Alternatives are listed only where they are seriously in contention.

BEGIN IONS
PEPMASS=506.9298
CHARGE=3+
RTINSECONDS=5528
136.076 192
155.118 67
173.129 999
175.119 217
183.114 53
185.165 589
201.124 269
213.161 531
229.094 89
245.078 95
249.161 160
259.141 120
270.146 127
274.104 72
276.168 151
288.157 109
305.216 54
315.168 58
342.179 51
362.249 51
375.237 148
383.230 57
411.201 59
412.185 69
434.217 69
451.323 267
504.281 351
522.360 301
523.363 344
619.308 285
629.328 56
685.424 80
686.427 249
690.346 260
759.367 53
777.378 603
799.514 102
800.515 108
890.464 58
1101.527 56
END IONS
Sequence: TVSLNNLSADEVTR, high
Modified residues: none
Elemental formula: C62H107N19O25
Calculated mass: 1517.7686 Da
Precursor error: -0.6 ppm
Matched intensity: 57%
Bonds covered: 10 of 13
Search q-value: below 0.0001
Protein's organism: Mus musculus
Measured neutral mass: 1517.768 Da
Labelled peaks:
175.119  y(1)+
276.168  y(2)+
375.237  y(3)+
504.281  y(4)+
619.308  y(5)+
690.346  y(6)+
777.378  y(7)+
890.464  y(8)+
201.124  b(2)+
288.157  b(3)+
629.328  b(6)+
259.141  y(2)-NH3+
759.367  y(7)-H2O+
1101.527  y(10)-NH3+
183.114  b(2)-H2O+
270.146  b(3)-H2O+
383.230  b(4)-H2O+
173.129  a(2)+
229.094  NN internal
245.078  DE internal
274.104  SAD internal
315.168  SLN internal
342.179  LNN internal

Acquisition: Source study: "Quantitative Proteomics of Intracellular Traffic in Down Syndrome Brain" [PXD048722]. The origin of the sample is Mus musculus. Sample details: strain: Ts65Dn x B6C3F1 offspring; material: cerebral cortex synaptic fraction; extract: Triton-insoluble synaptic fraction. Digestion protease: trypsin. Run on Orbitrap Fusion.